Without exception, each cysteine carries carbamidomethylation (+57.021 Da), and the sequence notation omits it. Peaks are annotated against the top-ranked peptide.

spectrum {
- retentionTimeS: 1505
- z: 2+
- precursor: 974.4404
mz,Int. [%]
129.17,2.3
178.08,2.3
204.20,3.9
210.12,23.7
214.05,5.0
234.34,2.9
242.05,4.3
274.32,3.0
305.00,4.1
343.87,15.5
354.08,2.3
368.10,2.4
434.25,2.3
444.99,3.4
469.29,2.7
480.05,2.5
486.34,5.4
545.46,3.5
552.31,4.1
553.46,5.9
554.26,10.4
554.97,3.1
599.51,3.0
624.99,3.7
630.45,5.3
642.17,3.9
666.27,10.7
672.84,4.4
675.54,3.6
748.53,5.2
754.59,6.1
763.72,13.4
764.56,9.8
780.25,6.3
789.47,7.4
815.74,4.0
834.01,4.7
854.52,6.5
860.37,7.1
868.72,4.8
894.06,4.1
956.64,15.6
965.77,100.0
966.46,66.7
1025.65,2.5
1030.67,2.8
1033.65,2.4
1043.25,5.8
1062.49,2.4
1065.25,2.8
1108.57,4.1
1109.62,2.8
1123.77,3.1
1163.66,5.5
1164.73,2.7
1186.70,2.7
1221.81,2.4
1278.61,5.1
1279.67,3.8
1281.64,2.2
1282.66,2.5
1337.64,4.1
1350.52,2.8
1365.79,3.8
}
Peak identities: p-H2O++ (965.77), y13-H2O++ (666.27), y15++ (789.47), y11 (1163.66), b4 (486.34), y12 (1278.61), y12 isotope (1279.67), y13++ (675.54), b5 (599.51), y11 isotope (1164.73), b4-NH3 (469.29), y4 (434.25), y1-H2O (129.17)
Putative IDs:
1. QLEDIADNKAEGDDESAK | 90%
Intensity explained: 32%; Bond coverage: 6 of 17; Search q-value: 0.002; Neutral mass: 1946.866 Da

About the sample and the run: The specimen is from Arabidopsis thaliana. Affinity purification-mass spectrometry was used to identify proteins interacting with the Arabidopsis histone H3K4 methyltransferase SDG2 and the COMPASS-like subunit S2Lb. Immunoprecipitates from myc-SDG2 and S2Lb-GFP expressing seedlings were compared with wild-type seedling controls across biological replicates. Recorded for this sample: material: seedlings; time: 10 days old. The protease here was trypsin. These spectra were measured on Orbitrap Fusion. Fragment m/z values are accurate only to about 0.5.